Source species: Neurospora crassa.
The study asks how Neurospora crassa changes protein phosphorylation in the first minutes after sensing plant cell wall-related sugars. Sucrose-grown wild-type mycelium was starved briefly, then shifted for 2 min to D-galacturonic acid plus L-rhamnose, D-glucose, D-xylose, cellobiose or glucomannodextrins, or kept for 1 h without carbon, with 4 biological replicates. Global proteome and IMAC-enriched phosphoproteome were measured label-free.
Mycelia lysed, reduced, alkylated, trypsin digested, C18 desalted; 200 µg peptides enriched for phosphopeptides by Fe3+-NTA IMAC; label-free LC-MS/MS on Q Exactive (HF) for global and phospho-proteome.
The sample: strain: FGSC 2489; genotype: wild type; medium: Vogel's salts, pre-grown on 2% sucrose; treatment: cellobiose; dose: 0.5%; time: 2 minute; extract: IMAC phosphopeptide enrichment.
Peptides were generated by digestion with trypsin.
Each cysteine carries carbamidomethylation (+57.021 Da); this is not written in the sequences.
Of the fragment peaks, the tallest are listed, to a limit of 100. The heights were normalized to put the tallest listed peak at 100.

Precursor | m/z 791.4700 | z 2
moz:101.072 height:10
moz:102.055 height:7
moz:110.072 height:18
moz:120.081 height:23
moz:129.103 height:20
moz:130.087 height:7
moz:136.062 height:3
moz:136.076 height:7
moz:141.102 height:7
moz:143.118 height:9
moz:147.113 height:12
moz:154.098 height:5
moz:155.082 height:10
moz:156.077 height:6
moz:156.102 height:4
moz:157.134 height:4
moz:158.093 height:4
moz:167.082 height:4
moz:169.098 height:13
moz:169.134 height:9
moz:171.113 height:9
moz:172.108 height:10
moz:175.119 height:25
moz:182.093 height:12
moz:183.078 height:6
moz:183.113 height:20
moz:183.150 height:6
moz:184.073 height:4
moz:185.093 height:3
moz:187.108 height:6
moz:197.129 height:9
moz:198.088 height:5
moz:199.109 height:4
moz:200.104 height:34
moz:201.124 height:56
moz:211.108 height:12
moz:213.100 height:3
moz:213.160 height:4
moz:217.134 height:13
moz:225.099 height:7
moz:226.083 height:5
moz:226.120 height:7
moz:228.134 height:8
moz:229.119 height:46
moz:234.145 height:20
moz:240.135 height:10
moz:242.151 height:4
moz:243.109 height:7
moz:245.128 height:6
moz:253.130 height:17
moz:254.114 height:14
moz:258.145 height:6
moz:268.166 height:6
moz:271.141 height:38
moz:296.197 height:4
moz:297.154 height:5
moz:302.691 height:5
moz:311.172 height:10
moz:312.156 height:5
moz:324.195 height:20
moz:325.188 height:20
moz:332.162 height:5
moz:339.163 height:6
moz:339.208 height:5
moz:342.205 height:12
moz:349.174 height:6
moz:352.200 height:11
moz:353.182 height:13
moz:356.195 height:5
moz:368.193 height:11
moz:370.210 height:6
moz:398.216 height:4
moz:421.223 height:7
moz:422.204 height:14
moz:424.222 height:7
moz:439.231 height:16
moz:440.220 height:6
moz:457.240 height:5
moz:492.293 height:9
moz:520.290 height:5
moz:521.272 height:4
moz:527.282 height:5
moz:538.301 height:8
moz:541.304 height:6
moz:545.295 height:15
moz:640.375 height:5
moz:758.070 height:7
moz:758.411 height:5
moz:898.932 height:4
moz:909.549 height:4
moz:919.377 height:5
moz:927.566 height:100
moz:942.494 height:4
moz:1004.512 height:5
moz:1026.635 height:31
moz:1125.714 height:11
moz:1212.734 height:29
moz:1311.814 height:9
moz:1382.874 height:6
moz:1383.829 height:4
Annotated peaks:
- 175.119: y_1+
- 927.566: y_9+
- 1026.635: y_10+
- 1125.714: y_11+
- 1212.734: y_12+
- 1311.814: y_13+
- 200.104: b_2+
- 271.141: b_3+
- 370.210: b_4+
- 457.240: b_5+
- 158.093: y_1-NH3+
- 909.549: y_9-H2O+
- 182.093: b_2-H2O+
- 183.078: b_2-NH3+
- 253.130: b_3-H2O+
- 254.114: b_3-NH3+
- 352.200: b_4-H2O+
- 353.182: b_4-NH3+
- 439.231: b_5-H2O+
- 440.220: b_5-NH3+
- 538.301: b_6-H2O+
- 101.072: a_1+
- 172.108: a_2+
- 240.135: internal AVS-H2O
- 242.151: internal AAV
- 258.145: internal AVS
- 296.197: internal VVP
- 541.304: internal PTASAL
Best candidate: QAAVSVVPTASALVIR
Conf.: 90%
Other possibilities: -
Mods: none
Chemical formula: C70H124N20O21
Precursor error: +0.3 ppm
Intensity explained: 40%
Cleavages seen: 7 of 15
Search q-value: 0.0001
Taxon: Neurospora crassa
Measured neutral mass: 1580.925 Da
Residues whose order the peaks leave open: Q1-A2, P8-I15